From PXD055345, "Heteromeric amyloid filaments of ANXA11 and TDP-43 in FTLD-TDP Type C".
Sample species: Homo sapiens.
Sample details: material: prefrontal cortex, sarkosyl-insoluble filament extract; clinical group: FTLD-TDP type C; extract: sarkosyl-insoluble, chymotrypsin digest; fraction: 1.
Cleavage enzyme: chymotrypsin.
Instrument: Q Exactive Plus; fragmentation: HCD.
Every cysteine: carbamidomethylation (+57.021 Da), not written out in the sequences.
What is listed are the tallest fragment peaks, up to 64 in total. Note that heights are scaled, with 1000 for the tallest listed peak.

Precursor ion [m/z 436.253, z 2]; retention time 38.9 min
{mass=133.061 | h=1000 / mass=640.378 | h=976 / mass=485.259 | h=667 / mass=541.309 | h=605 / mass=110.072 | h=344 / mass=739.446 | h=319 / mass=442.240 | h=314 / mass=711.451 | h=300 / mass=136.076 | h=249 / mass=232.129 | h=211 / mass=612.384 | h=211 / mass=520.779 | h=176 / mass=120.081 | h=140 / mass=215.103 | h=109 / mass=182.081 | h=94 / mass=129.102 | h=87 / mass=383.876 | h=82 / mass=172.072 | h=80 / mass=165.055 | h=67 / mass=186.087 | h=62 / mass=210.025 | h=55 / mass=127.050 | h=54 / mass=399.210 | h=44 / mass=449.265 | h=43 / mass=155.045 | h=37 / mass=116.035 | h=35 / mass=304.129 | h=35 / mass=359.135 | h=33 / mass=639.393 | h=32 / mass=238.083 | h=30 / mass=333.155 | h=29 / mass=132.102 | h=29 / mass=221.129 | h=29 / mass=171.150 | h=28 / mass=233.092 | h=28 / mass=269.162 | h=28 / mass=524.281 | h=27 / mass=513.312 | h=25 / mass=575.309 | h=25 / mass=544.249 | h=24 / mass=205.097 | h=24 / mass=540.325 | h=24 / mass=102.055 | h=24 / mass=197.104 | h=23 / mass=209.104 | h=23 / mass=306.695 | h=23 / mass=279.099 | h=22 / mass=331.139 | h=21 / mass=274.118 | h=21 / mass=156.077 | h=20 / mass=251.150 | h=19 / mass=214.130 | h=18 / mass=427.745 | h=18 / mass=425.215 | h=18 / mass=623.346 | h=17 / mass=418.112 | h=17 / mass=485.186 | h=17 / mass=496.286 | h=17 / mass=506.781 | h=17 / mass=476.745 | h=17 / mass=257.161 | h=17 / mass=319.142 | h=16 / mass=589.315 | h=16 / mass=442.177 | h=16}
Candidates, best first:
1. GRIDVVVN [99%]
Explained intensity: 58% | Bonds covered: 5 of 7 | Protein's organism: Homo sapiens | Neutral mass: 870.491 Da | Termini: one end was not made by the enzyme | Order not shown by the fragments: G1-R2, I3-D4
Assigned peaks: 133.061 (y1); 232.129 (y2); 214.130 (b2); 442.240 (b4); 541.309 (b5); 640.378 (b6); 739.446 (b7); 116.035 (y1-17); 215.103 (y2-17); 197.104 (b2-17); 425.215 (b4-17); 524.281 (b5-17); 623.346 (b6-17); 513.312 (a5); 612.384 (a6); 711.451 (a7)